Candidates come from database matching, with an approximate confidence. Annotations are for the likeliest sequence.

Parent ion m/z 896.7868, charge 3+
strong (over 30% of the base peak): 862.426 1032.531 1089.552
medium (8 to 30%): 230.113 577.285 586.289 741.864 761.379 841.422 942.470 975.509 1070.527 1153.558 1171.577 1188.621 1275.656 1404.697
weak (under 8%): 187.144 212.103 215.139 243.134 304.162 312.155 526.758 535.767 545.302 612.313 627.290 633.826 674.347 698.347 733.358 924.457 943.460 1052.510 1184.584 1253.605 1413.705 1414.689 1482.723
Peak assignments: 304.162 y2, 545.302 y4, 674.347 y5, 761.379 y6, 862.426 y7, 975.509 y8, 1032.531 y9, 1089.552 y10, 1188.621 y11, 1275.656 y12, 1404.697 y13, 230.113 b2, 627.290 b5, 841.422 b7, 942.470 b8, 1070.527 b9, 535.767 b9^2, 1171.577 b10, 586.289 b10^2, 1413.705 b12, 212.103 b2-H2O, 1052.510 b9-H2O, 526.758 b9-H2O^2, 1153.558 b10-H2O, 577.285 b10-H2O^2, 633.826 b11-H2O^2, 698.347 b12-H2O^2, 1482.723 b13-H2O, 741.864 b13-H2O^2, 1184.584 b22-NH3^2, 187.144 int TL-CO, 215.139 int TL, 243.134 int LE, 612.313 int PHYTL
Proposed peptide: TQPHYTLTQTLESVGGLTSEQLER
Confidence: very high
Molecular formula: C115H186N32O42; Precursor error: -0.6 ppm; Intensity explained: 94%; Cleavages seen: 17 of 23; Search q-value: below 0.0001; Source protein: Chaperone modulatory protein CbpM (Pden_0508, A1AZC6)

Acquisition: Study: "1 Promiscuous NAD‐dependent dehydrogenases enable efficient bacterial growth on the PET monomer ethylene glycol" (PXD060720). Source species: Paracoccus denitrificans SD1. Sample details: material: cells. Protease for the digest: trypsin. MS2 spectra: HCD, acquired on Orbitrap Exploris 480.